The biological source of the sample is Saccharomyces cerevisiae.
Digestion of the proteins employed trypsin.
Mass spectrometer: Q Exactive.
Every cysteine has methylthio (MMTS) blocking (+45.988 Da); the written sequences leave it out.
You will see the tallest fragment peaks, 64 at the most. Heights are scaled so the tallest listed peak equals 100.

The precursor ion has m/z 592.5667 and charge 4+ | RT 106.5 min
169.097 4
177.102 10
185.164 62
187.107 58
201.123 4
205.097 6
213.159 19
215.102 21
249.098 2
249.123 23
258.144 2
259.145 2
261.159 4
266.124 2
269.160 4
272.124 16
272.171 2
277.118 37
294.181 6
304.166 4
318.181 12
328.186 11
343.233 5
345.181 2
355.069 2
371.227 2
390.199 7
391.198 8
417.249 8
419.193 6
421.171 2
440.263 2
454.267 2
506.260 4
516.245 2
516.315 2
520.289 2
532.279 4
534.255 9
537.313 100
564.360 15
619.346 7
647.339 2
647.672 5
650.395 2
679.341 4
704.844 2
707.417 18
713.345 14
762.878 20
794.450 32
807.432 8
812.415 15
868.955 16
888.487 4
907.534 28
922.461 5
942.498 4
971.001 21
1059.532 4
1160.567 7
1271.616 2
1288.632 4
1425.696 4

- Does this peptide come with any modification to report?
  Modifications to report: none.

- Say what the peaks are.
  294.181: y_2; 679.341: y_5; 807.432: y_6; 922.461: y_7; 1160.567: y_9; 1288.632: y_10; 1425.696: y_11; 713.345: y_11++; 762.878: y_12++; 812.415: y_13++; 868.955: y_14++; 942.498: y_15++; 971.001: y_16++; 647.672: y_16+++; 213.159: b_2; 328.186: b_3; 185.164: a_2; 272.124: internal DVG; 304.166: internal VGF; 318.181: internal GFL; 417.249: internal VGFL; 419.193: internal DVGF

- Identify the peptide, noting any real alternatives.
  1) LVDVGFLVVHQTHDKEQQFK, 99%

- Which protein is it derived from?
  Phosphatidylinositol-3-phosphatase SAC1 (SAC1, P32368), residues 585 to 604.